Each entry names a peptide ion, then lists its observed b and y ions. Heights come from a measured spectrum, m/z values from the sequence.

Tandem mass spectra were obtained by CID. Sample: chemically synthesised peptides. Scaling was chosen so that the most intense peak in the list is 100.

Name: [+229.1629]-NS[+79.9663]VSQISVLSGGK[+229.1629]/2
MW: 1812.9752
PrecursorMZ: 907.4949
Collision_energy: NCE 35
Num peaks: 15
376.28 30 y1
490.32 20 y3
577.35 67 y4
602.86 4 y10^2
610.28 1 b3
652.39 5 y11^2
690.43 1 y5
735.89 100 y12^2
789.50 4 y6
825.37 5 b5
876.54 35 y7
989.62 2 y8
1237.64 68 b9
1324.67 10 b10
1438.71 15 b12

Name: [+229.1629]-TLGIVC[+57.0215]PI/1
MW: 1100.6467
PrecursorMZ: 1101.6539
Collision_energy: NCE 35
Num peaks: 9
331.22 3 b1
389.19 1 y3
444.30 8 b2
501.32 28 b3
614.41 51 b4
713.48 68 b5
771.44 2 y7
873.51 100 b6
970.56 5 b7

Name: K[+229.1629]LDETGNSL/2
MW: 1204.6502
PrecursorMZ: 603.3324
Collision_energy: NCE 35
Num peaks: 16
219.13 5 y2
333.18 3 y3
390.20 3 y4
408.74 3 b5^2
437.25 3 b6^2
471.35 15 b2
491.25 15 y5
494.27 21 b7^2
537.79 100 b8^2
586.38 60 b3
620.29 3 y6
715.42 21 b4
735.32 5 y7
816.47 21 b5
873.49 11 b6
987.53 16 b7

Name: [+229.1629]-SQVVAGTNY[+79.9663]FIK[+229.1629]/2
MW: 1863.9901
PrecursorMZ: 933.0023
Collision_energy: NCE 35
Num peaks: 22
317.20 10 b1
376.28 43 y1
445.26 43 b2
489.36 12 y2
544.33 71 b3
636.43 13 y3
643.40 100 b4
714.43 78 b5
771.46 15 b6
774.90 1 y11^2
872.50 13 b7
879.46 13 y4
986.55 7 b8
993.50 17 y5
1094.55 16 y6
1151.57 58 y7
1222.61 70 y8
1229.58 5 b9
1321.68 35 y9
1376.64 9 b10
1420.74 12 y10
1489.73 24 b11

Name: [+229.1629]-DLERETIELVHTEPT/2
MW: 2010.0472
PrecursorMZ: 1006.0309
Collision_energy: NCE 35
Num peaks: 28
345.20 20 b1
346.16 2 y3
458.28 3 b2
584.27 5 y5
587.32 3 b3
608.32 3 b8^2
664.87 5 b9^2
712.87 4 y12^2
714.40 8 b10^2
777.39 1 y13^2
782.93 20 b11^2
796.42 3 y7
833.94 14 y14^2
872.47 3 b5
897.98 100 b13^2
925.46 4 y8
946.50 34 b14^2
973.52 11 b6
1038.55 1 y9
1086.60 2 b7
1215.64 7 b8
1328.73 6 b9
1424.74 2 y12
1427.79 23 b10
1553.78 2 y13
1665.90 3 b12
1666.86 19 y14
1794.94 1 b13

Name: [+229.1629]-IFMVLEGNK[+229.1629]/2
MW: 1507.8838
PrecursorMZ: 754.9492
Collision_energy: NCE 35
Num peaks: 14
343.25 42 b1
376.28 16 y1
490.32 60 y2
547.34 89 y3
621.36 85 b3
676.38 65 y4
720.43 79 b4
789.47 93 y5
833.52 54 b5
888.54 54 y6
962.56 69 b6
1019.58 59 b7
1133.62 11 b8
1166.64 100 y8

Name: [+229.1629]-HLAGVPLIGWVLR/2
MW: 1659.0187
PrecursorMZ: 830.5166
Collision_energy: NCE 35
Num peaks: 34
367.23 42 b1
372.23 2 y6^2
387.27 2 y3
402.75 4 b6^2
459.29 5 b7^2
477.30 4 y8^2
480.31 42 b2
515.83 7 b8^2
526.83 1 y9^2
544.34 10 b9^2
551.35 31 b3
555.35 1 y10^2
573.35 3 y4
590.86 3 y11^2
608.37 31 b4
630.37 28 y5
637.38 5 b10^2
647.41 2 y12^2
686.92 7 b11^2
707.44 80 b5
743.46 12 y6
804.49 10 b6
856.54 7 y7
917.58 10 b7
953.59 100 y8
1030.66 17 b8
1052.66 9 y9
1087.68 7 b9
1109.68 60 y10
1180.72 73 y11
1273.76 5 b10
1293.80 61 y12
1372.83 5 b11
1485.91 9 b12

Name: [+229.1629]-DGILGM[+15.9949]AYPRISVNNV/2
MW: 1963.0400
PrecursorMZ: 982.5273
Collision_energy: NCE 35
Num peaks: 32
345.20 100 b1
346.17 9 y3
402.22 5 b2
515.30 14 b3
532.27 7 y5
628.39 21 b4
640.33 4 y11^2
660.35 4 b10^2
668.84 1 y12^2
685.41 7 b5
716.89 2 b11^2
725.38 1 y13^2
760.41 4 b12^2
781.92 2 y14^2
801.46 5 y7
810.43 8 y15^2
832.44 8 b6
866.97 15 b14^2
898.51 33 y8
903.48 13 b7
923.99 31 b15^2
1061.57 13 y9
1066.54 21 b8
1132.61 13 y10
1279.65 4 y11
1319.70 2 b10
1336.67 16 y12
1432.78 5 b11
1449.75 8 y13
1562.84 1 y14
1618.88 2 b13
1619.86 85 y15

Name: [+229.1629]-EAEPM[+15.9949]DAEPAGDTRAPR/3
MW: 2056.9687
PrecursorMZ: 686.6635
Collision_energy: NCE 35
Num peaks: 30
250.16 1 y4^2
272.17 3 y2
300.68 87 y5^2
343.21 5 y3
358.20 2 y6^2
359.21 6 b1
386.71 2 y7^2
430.25 4 b2
470.75 75 y9^2
535.27 3 y10^2
559.29 49 b3
570.79 100 y11^2
600.36 9 y5
628.30 3 y12^2
656.35 4 b4
750.35 34 y14^2
772.41 2 y7
803.38 3 b5
814.87 1 y15^2
843.44 1 y8
850.39 5 y16^2
858.39 6 b14^2
893.91 4 b15^2
918.41 40 b6
940.50 9 y9
942.44 6 b16^2
989.44 2 b7
1118.49 19 b8
1140.58 1 y11
1458.63 10 b12

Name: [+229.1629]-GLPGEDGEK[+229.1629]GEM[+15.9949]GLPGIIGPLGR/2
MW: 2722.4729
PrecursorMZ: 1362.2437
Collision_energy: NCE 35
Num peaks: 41
400.28 7 b2
442.28 2 y4
497.33 1 b3
499.30 13 y5
554.35 2 b4
612.38 6 y6
683.39 9 b5
725.47 2 y7
782.49 3 y8
798.42 100 b6
855.44 2 b7
866.43 1 b13^2
870.51 3 y15^2
879.54 63 y9
922.98 1 b14^2
963.54 40 y17^2
971.50 1 b15^2
984.48 14 b8
992.63 6 y10
1021.05 6 y18^2
1049.65 11 y11
1056.56 1 b17^2
1113.10 3 b18^2
1114.08 4 y20^2
1141.61 2 b19^2
1162.61 43 y21^2
1196.68 10 y12
1219.15 5 y22^2
1246.68 3 b21^2
1275.19 9 b22^2
1325.72 5 y13
1341.74 12 b9
1382.75 6 y14
1398.76 4 b10
1527.81 21 b11
1674.84 4 b12
1731.86 4 b13
1740.00 12 y15
1844.95 36 b14
1926.07 91 y17
1999.02 2 b16

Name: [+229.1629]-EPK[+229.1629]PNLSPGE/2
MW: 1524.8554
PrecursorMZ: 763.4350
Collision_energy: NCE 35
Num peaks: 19
302.13 10 y3
359.21 24 b1
389.17 3 y4
456.27 1 b2
502.25 1 y5
512.81 22 b5^2
569.36 43 b6^2
584.33 3 y9^2
612.87 100 b7^2
616.29 1 y6
661.40 4 b8^2
689.91 16 b9^2
713.35 15 y7
813.52 17 b3
1024.62 4 b5
1070.60 1 y8
1137.70 6 b6
1167.66 29 y9
1224.74 17 b7

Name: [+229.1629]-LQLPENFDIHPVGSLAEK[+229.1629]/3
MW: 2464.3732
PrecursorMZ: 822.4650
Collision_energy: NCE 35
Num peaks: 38
288.68 1 y3^2
343.25 5 b1
345.22 1 y4^2
376.28 26 y1
466.78 2 y7^2
471.31 9 b2
505.32 13 y2
515.31 28 y8^2
576.36 20 y3
583.84 11 y9^2
584.40 23 b3
640.38 17 y10^2
681.45 4 b4
689.44 12 y4
697.90 11 y11^2
718.89 46 b10^2
767.42 8 b11^2
771.43 8 y12^2
776.47 13 y5
810.49 30 b5
828.45 2 y13^2
833.49 22 y6
845.46 9 b13^2
888.98 3 b14^2
892.97 5 y14^2
924.54 3 b6
932.56 13 y7
941.50 18 y15^2
945.52 7 b15^2
998.04 8 y16^2
1029.61 100 y8
1045.56 7 b17^2
1062.07 6 y17^2
1071.60 4 b7
1166.67 4 y9
1186.63 39 b8
1299.71 39 b9
1436.77 11 b10

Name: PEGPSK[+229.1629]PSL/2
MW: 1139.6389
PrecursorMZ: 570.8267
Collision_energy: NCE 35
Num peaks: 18
219.13 4 y2
227.10 18 b2
284.12 12 b3
316.19 77 y3
381.18 1 b4
413.24 36 b6^2
429.27 8 y6^2
457.78 77 y7^2
461.76 9 b7^2
468.21 2 b5
505.28 10 b8^2
522.30 6 y8^2
673.44 10 y4
760.48 5 y5
825.47 100 b6
857.53 22 y6
914.55 53 y7
1043.59 3 y8

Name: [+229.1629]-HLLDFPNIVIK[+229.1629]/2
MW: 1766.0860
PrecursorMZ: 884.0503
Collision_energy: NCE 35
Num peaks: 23
367.23 10 b1
376.28 12 y1
480.31 12 b2
489.36 10 y2
533.80 2 b7^2
587.86 2 y8^2
588.43 8 y3
590.34 2 b8^2
593.40 9 b3
639.87 2 b9^2
701.51 2 y4
708.42 63 b4
815.56 3 y5
855.49 100 b5
912.61 26 y6
1059.68 53 y7
1066.59 2 b7
1174.70 14 y8
1179.67 7 b8
1278.74 7 b9
1287.79 13 y9
1391.82 8 b10
1400.87 8 y10